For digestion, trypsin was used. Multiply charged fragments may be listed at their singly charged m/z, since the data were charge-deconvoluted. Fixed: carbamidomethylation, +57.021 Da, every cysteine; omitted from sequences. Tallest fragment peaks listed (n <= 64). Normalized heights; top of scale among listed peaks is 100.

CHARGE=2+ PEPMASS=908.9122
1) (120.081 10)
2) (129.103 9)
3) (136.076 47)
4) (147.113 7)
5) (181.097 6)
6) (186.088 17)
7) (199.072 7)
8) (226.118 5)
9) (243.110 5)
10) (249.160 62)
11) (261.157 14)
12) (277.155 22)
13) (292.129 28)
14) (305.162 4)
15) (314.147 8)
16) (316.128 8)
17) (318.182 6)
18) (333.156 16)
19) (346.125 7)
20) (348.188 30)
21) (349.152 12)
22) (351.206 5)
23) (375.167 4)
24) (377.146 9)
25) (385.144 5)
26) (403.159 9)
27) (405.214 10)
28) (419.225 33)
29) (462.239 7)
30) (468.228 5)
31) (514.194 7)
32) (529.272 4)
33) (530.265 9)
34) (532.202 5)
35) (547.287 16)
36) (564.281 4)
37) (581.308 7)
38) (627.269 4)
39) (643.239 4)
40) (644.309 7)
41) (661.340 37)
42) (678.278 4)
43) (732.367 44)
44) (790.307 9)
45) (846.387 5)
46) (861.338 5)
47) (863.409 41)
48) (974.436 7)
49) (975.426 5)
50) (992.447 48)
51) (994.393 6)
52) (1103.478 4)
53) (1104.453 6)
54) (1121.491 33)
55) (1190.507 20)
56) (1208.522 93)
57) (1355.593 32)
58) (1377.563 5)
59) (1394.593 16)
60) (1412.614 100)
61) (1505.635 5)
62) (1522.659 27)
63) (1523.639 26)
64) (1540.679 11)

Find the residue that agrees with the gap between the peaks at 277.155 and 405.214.
Here the gap is 128.059, a match for glutamine (Q) with its residue mass of 128.059.

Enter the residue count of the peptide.
Its length is 16 residues.

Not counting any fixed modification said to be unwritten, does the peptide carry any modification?
No.

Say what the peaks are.
147.113: y1 +K; 261.157: y2 +N; 348.188: y3 +S; 419.225: y4 +A; 547.287: y5 +Q; 732.367: y7 +AN; 863.409: y8 +M; 992.447: y9 +E; 1121.491: y10 +E; 1208.522: y11 +S; 1355.593: y12 +F; 1412.614: y13 +G; 1540.679: y14 +Q; 277.155: b2 +LY; 405.214: b3 +Q; 462.239: b4 +G; 129.103: y1-H2O; 529.272: y5-H2O; 846.387: y8-NH3; 974.436: y9-H2O; 975.426: y9-NH3; 1103.478: y10-H2O; 1190.507: y11-H2O; 1394.593: y13-H2O; 1522.659: y14-H2O; 1523.639: y14-NH3; 249.160: a2; 186.088: internal QG; 243.110: internal NQ; 292.129: internal YQ; 314.147: internal ANQ; 333.156: internal QGF; 346.125: internal SEE; 349.152: internal YQG; 120.081: immonium F; 136.076: immonium Y

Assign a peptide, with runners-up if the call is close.
  LYQGFSEEMANQASNK [99%]

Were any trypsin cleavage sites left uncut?
Missed sites: 0.